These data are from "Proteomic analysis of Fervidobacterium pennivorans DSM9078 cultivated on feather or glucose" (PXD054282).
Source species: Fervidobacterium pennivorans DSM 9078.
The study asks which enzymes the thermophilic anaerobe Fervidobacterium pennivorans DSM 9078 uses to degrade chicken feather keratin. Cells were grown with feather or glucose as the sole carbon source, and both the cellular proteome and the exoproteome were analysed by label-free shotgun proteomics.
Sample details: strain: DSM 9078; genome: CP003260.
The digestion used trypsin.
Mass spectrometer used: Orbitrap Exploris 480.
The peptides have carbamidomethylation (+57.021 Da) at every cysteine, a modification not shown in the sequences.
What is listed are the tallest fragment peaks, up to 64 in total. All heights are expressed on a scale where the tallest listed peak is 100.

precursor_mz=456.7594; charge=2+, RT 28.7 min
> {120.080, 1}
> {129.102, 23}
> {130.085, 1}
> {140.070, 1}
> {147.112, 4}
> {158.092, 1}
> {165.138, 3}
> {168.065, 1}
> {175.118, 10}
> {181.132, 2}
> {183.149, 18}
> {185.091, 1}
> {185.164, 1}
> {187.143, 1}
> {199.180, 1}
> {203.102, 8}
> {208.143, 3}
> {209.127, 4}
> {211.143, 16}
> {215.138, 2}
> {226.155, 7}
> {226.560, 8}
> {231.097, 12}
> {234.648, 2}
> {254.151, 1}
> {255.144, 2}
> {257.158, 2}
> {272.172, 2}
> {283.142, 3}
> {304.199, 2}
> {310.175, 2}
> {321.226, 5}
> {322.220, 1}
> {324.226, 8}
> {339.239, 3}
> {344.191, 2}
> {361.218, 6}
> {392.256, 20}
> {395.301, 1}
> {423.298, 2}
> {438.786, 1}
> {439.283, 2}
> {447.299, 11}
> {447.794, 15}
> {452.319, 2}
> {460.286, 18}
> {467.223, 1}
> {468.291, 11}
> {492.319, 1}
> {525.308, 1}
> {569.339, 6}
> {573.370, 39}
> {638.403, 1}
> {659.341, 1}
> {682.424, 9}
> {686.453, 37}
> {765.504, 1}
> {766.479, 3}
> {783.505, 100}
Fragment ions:
175.118 y(1)
272.172 y(2)
468.291 y(4)
234.648 y(4)^2+
569.339 y(5)
682.424 y(6)
231.097 b(2)
158.092 y(1)-NH3
255.144 y(2)-NH3
203.102 a(2)
Proposed peptide: TEITPVPR (90%)
PTMs: none | Chemical formula: C40H69N11O13 | Calculated mass: 911.5076 Da | Error: -3.7 ppm | Intensity explained: 14% | Backbone bonds with an ion: 5 of 7 | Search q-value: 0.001 | Protein: Chemotaxis signal transduction protein (Ferpe_0478, H9UAS4)
Apparently also in the isolation window: KPLLVSVR [z=2] - b(2) 226.155, b(3) 339.239, y(3) 361.218, b(4) 452.319, y(4) 460.286, y(5) 573.370, y(6) 686.453, y(7) 783.505